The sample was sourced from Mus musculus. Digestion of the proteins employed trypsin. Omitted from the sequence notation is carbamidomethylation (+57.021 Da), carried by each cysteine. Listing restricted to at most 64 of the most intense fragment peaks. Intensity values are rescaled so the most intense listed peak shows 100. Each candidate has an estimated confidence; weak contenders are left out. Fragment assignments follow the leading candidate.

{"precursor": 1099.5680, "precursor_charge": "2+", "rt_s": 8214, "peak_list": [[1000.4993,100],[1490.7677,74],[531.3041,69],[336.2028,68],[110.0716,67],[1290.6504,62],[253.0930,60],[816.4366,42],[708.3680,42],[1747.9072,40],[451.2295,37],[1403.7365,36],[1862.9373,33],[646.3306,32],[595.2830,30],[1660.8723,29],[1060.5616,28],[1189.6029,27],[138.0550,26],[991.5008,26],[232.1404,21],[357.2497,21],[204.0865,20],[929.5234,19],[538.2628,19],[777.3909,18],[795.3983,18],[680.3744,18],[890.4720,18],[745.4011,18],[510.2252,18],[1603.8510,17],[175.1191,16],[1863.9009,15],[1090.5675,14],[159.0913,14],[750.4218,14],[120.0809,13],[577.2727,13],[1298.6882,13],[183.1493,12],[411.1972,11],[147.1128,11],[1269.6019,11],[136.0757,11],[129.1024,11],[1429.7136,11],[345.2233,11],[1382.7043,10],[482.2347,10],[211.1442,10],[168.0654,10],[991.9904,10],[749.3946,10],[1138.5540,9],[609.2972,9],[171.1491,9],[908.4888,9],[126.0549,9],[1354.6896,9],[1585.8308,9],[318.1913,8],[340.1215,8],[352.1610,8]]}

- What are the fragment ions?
  y1 175.1191; y2 232.1404; y3 345.2233; y4 531.3041; y5 646.3306; y6 745.4011; y7 816.4366; y8 929.5234; y9 1060.5616; y10 1189.6029; y11 1290.6504; y12 1403.7365; y13 1490.7677; y14 1603.8510; y15 1660.8723; y16 1747.9072; y17 1862.9373; y18(2+) 1000.4993; b3 336.2028; b4 451.2295; b5 538.2628; b6 595.2830; b7 708.3680; b8 795.3983; b9 908.4888; b13 1382.7043; y14-H2O 1585.8308; y18-H2O(2+) 991.5008; y18-NH3(2+) 991.9904; b3-H2O 318.1913; b6-H2O 577.2727; b8-H2O 777.3909; b9-H2O 890.4720; a2 171.1491; a7 680.3744; precursor-H2O(2+) 1090.5675; internal HD 253.0930; internal VHD 352.1610; Imm-H 110.0716; Imm-W 159.0913

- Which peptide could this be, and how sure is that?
  VVHDSGLSLTEMIAVDWIGR (0.99)